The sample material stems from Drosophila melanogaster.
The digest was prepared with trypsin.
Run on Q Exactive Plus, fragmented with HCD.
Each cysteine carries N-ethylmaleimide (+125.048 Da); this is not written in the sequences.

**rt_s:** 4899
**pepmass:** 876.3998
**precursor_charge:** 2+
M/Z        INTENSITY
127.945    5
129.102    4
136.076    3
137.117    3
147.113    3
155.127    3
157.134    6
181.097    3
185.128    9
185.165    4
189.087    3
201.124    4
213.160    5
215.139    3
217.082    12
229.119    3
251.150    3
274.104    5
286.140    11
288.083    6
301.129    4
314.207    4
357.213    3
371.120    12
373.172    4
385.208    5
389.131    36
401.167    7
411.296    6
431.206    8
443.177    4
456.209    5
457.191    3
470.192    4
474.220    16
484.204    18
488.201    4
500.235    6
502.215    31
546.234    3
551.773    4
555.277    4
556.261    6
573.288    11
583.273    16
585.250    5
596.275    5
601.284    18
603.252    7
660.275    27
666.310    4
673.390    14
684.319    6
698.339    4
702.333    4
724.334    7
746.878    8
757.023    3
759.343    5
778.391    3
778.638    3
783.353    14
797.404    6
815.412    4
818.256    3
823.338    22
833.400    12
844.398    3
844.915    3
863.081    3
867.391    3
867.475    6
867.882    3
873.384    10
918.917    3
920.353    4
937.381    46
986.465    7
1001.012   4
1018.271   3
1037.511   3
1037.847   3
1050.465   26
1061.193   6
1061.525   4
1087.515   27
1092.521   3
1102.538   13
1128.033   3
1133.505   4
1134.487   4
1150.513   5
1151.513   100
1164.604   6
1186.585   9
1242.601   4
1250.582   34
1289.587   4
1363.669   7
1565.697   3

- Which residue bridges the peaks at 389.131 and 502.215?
  Gap 113.084: leucine or isoleucine (L/I), residue mass 113.084.

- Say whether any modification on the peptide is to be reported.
  Yes. What should be reported: oxidation on M14 and a heavy SILAC label on K16.

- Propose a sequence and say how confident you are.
  TDGDLVTLNYGGDM[Oxidation]EK[Label:13C(6)15N(2)]
Reliability: very high, 99%

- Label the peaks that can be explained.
  y1 at 155.13 | y3 at 431.21 | y4 at 546.23 | y5 at 603.25 | y6 at 660.28 | y7 at 823.34 | y8 at 937.38 | y9 at 1050.47 | y10 at 1151.51 | y11 at 1250.58 | y12 at 1363.67 | b2 at 217.08 | b3 at 274.10 | b4 at 389.13 | b5 at 502.22 | b6 at 601.28 | b7 at 702.33 | b8 at 815.41 | b10 at 1092.52 | y1-H2O at 137.12 | y6-CH4SO at 596.28 | y7-CH4SO at 759.34 | y8-CH4SO at 873.38 | y8-NH3 at 920.35 | y9-CH4SO at 986.47 | y10-CH4SO at 1087.52 | y10-H2O at 1133.51 | y10-NH3 at 1134.49 | y11-CH4SO at 1186.59 | b4-H2O at 371.12 | b5-H2O at 484.20 | b6-H2O at 583.27 | b7-H2O at 684.32 | b8-H2O at 797.40 | a2 at 189.09 | a5 at 474.22 | a6 at 573.29 | parent-CH4SO 2+ at 844.40 | parent-H2O 2+ at 867.39 | parent-NH3 2+ at 867.88 | int(LV-CO) at 185.17 | int(VT) at 201.12 | int(LV) at 213.16 | int(TL) at 215.14 | int(DL) at 229.12 | int(GDL) at 286.14 | int(DGD) at 288.08 | int(LVT) at 314.21 | int(GDLV) at 385.21 | int(DGDL) at 401.17 | Imm-Y at 136.08

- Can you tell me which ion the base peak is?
  At m/z 1151.513 the ion is y10, which denotes the last 10 residues (TLNYGGDMEK), charge 1+.

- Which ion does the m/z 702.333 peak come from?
  m/z 702.333 corresponds to b7, i.e. the first 7 residues (TDGDLVT), charge 1+.